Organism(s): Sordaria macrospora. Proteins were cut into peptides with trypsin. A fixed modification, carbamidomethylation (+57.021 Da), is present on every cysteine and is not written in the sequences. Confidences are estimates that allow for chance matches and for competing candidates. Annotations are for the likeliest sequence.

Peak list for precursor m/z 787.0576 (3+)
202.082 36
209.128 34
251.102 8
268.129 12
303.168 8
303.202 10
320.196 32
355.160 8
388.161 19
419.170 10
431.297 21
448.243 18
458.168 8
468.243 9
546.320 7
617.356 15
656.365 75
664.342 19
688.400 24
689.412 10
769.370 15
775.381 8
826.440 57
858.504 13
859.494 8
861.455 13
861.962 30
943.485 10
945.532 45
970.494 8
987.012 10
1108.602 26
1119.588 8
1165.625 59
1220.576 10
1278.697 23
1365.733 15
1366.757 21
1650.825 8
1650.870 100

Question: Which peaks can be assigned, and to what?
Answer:
y17 1650.870
y12 1165.625
y10 945.532
b2 202.082
y11 1108.602
y7 688.400
y13 1278.697
y4 431.297
b3 388.161
y14 1365.733
y6 617.356
y9 858.504
y18++ 861.455
y3 303.202
b4-NH3 458.168
internal SY 251.102
y5 546.320

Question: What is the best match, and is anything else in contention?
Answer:
1) SNWSYAPSTSLGYSAVAADKGVK - 99%